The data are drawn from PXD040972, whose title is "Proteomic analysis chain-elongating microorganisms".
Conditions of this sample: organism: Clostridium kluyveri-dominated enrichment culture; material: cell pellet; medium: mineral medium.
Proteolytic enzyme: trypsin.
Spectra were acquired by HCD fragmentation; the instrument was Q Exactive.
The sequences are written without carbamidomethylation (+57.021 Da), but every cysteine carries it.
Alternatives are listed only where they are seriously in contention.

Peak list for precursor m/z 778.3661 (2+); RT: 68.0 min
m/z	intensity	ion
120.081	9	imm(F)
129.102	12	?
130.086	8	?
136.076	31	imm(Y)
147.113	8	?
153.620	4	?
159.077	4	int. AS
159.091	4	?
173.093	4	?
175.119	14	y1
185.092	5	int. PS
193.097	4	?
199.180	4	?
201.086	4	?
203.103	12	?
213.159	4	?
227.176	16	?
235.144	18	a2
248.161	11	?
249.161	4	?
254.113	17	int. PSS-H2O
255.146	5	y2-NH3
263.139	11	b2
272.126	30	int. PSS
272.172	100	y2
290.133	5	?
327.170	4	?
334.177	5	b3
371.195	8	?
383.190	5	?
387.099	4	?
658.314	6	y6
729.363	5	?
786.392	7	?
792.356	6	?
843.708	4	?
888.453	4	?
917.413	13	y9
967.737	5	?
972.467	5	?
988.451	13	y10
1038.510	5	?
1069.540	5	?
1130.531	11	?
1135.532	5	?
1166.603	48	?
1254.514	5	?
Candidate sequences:
- YVASFAGMAPSSDPR: high
Formula: C68H102N18O22S | Theoretical neutral mass: 1554.7137 Da | Intensity explained: 54% | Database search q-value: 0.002